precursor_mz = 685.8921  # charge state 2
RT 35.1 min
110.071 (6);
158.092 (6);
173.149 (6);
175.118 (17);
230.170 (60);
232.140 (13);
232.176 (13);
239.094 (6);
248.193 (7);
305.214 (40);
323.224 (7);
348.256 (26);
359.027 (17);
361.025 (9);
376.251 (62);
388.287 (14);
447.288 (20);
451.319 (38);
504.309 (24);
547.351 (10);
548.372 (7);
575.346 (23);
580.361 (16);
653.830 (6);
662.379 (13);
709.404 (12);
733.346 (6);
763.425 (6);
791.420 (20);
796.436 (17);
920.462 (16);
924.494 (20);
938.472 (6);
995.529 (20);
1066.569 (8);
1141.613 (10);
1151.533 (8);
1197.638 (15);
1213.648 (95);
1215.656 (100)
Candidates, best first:
- [TMTpro]-AAGASEEK[TMTpro]	high, 99%
Modified residues: a TMTpro tag on the N-terminus and a TMTpro tag on K8
Molecular formula: C46[13C]14H101N11[15N]4O20
Calculated monoisotopic mass: 1369.7698 Da
Source protein: E3 SUMO-protein ligase CBX4 (Cbx4, O55187)
Location: 313-320
Neutral mass: 1369.770 Da
Residues the ladder does not order: none
Ion assignments: cleaved tag 305.214; a(1)+ 348.256; b(1)+ 376.251; b(2)+ 447.288; y(1)+ 451.319; b(3)+ 504.309; a(4)+ 547.351; b(4)+ 575.346; y(2)+ 580.361; b(5)+ 662.379; y(3)+ 709.404; a(6)+ 763.425; b(6)+ 791.420; y(4)+ 796.436; b(7)+ 920.462; y(6)+ 924.494; y(7)+ 995.529

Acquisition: The sample was taken from Mus musculus. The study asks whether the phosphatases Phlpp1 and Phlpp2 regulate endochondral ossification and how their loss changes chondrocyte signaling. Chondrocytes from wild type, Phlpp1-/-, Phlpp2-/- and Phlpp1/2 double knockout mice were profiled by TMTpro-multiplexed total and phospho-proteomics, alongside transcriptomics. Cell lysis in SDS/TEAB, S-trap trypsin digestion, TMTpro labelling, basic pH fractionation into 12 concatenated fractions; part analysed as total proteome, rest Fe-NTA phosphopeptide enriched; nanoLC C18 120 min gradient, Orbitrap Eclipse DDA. Experimental condition: material: chondrocytes; extract: total protein (unenriched); fraction: 09. Enzyme used for proteolysis: trypsin.